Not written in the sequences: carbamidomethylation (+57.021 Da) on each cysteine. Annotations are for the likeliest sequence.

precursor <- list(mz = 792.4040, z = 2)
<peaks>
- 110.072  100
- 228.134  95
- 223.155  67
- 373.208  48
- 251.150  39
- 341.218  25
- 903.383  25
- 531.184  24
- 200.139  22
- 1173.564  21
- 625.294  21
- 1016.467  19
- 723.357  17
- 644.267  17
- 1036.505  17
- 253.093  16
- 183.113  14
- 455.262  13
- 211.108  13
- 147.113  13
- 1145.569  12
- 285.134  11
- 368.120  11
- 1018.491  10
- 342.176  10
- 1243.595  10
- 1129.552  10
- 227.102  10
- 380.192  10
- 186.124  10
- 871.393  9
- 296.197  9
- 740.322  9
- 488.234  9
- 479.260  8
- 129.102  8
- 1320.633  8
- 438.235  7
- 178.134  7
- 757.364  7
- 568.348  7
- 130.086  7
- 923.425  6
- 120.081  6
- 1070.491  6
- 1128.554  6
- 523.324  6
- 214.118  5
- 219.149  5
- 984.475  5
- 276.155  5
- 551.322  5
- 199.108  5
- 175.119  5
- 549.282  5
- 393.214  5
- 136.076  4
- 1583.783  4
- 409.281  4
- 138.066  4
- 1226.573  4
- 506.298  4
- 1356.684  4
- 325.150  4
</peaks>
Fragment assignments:
  110.072 H immonium
  129.102 y1-H2O
  130.086 y1-NH3
  136.076 Y immonium
  147.113 y1
  199.108 int. PE-CO
  200.139 a2
  211.108 b2-NH3
  227.102 int. PE
  228.134 b2
  253.093 int. DH
  276.155 y2
  341.218 b3
  342.176 int. NLN
  368.120 int. DHD
  373.208 y3
  438.235 b4-NH3
  455.262 b4
  488.234 y4
  531.184 int. YDHD
  551.322 b5-NH3
  568.348 b5
  625.294 y5
  740.322 y6
  903.383 y7
  1016.467 y8
  1129.552 y9
  1226.573 y10-NH3
  1243.595 y10
  1356.684 y11
Top hit: INLNLIYDHDPEK (very strong)
Molecular formula: C71H110N18O23
Theoretical neutral mass: 1582.7991 Da
Precursor mass error: -3.6 ppm
Share of listed intensity explained: 60%
Bonds covered: 11 of 12
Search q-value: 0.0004

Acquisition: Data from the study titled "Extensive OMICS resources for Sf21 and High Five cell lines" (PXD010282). Species listed for the study: Spodoptera frugiperda and Trichoplusia ni. Sample conditions: strain: Sf21; material: cells; extract: tryptic peptides, high pH reversed-phase prefractionated; method: MaxQuant Andromeda peak list, HCD FTMS. The proteins were cleaved with trypsin. Multiply charged fragments may be listed at their singly charged m/z, since the data were charge-deconvoluted.